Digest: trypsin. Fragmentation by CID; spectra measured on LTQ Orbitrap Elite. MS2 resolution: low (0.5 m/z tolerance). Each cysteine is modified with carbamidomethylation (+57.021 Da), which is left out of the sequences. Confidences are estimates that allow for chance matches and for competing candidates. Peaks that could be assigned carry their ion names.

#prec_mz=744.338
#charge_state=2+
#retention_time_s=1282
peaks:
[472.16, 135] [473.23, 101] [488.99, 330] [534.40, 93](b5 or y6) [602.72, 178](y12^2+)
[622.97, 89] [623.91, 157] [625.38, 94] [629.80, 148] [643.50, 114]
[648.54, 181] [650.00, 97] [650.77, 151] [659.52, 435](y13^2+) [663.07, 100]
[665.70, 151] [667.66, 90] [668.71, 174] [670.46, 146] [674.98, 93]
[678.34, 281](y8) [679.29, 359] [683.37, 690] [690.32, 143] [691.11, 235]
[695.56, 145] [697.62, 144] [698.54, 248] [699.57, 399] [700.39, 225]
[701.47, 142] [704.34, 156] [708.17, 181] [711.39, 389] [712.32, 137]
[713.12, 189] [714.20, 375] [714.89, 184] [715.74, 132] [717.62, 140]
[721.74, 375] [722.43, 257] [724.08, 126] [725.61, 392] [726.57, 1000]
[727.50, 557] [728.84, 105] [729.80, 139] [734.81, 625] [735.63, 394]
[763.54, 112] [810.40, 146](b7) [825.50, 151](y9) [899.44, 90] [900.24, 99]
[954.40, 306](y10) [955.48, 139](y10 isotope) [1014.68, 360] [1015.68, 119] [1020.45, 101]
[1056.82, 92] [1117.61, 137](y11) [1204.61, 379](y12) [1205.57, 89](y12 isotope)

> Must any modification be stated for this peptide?
Yes; oxidation on M7.

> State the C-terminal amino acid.
Lysine, i.e. K.

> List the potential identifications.
GIISYEM(ox)GSDGTGGK
Certainty: 99%
Alternative assignments: none close